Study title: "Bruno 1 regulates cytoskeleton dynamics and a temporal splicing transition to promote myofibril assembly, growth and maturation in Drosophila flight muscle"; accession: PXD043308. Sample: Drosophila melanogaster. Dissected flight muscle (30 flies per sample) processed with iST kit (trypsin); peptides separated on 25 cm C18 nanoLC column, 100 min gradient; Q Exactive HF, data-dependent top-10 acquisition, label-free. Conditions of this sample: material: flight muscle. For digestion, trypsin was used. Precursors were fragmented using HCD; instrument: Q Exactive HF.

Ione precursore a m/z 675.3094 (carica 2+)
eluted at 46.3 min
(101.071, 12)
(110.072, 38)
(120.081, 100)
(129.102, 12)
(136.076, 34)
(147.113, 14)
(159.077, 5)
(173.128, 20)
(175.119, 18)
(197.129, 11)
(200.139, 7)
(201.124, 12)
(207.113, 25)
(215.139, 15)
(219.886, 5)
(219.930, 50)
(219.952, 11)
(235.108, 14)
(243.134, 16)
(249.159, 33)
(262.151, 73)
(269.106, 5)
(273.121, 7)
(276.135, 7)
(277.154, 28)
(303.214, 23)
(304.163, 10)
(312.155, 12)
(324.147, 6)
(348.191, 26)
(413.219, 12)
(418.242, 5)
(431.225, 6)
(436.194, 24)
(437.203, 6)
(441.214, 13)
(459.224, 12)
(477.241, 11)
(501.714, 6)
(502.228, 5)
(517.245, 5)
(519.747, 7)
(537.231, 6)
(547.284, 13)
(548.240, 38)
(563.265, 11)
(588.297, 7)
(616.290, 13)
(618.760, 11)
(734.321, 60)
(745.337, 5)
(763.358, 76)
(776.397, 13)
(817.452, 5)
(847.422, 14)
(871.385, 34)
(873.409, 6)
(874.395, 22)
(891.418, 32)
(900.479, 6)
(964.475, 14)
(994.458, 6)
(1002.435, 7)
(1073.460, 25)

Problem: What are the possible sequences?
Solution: IYAMHWGNDSR
Match probability: 99%

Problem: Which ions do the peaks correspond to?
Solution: 175.12 y1, 262.15 y2, 548.24 y5, 734.32 y6, 871.39 y7, 436.19 y7++, 501.71 y8++, 1073.46 y9, 537.23 y9++, 618.76 y10++, 277.15 b2, 348.19 b3, 616.29 b5, 249.16 a2, 588.30 a5, 207.11 int(YA-CO), 235.11 int(YA), 269.11 int(MH), 324.15 int(HW), 110.07 H immonium, 136.08 Y immonium

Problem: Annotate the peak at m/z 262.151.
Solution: At m/z 262.151: y2, corresponding to the last 2 residues (SR), charge 1+.